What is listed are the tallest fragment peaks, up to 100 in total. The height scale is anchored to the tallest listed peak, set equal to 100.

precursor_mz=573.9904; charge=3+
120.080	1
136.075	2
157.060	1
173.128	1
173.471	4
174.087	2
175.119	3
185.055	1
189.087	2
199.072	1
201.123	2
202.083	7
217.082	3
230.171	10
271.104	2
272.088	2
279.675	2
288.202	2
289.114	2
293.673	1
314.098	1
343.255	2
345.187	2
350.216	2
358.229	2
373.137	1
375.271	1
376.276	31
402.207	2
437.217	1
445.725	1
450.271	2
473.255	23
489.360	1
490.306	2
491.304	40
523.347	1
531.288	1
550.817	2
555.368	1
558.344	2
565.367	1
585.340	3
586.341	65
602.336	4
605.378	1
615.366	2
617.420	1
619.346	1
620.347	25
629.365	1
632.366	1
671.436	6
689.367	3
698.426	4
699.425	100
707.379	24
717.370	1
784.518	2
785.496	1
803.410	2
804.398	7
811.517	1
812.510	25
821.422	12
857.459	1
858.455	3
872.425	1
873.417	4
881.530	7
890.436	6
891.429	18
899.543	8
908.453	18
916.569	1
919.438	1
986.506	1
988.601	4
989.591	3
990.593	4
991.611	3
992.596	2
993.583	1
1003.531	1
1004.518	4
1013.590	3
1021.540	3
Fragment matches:
  173.128 internal IS-CO
  174.087 internal SN-CO
  189.087 internal SE-CO
  199.072 internal SE-H2O
  201.123 internal IS
  202.083 internal SN
  217.082 internal SE
  230.171 whole tag
  271.104 internal SNS-H2O
  289.114 internal SNS
  345.187 y4-H2O++
  358.229 b1+
  376.276 y1+
  402.207 y5-H2O++
  445.725 y6-H2O++
  473.255 b2+
  491.304 y2+
  558.344 a3+
  586.341 b3+
  602.336 y3-H2O+
  620.347 y3+
  689.367 y4-H2O+
  699.425 b4+
  707.379 y4+
  784.518 a5+
  803.410 y5-H2O+
  804.398 y5-NH3+
  812.510 b5+
  821.422 y5+
  881.530 b6-H2O+
  890.436 y6-H2O+
  891.429 y6-NH3+
  899.543 b6+
  908.453 y6+
  1003.531 y7-H2O+
  1004.518 y7-NH3+
  1013.590 b7+
  1021.540 y7+
What it could be:
#1 [TMT6plex]-QDLIISNSEDK[TMT6plex] (99%)
PTMs: a TMT 6/10/11-plex tag on the N-terminus and a TMT 6/10/11-plex tag on K11
Calculated mass: 1718.9456 Da
Precursor error: +2.2 ppm
Matched intensity: 83%
Bond coverage: 10 of 10
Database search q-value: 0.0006
Protein match: Coatomer subunit alpha (CHLRE_13g565850v5, A0A2K3CZA0)
Protein's organism: Chlamydomonas reinhardtii

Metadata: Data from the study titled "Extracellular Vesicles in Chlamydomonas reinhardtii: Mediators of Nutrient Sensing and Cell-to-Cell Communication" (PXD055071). The sample under study is from Chlamydomonas reinhardtii. Recorded for this sample: material: extracellular vesicles from culture medium. Digestion was done with trypsin. Setup: Orbitrap Fusion, HCD.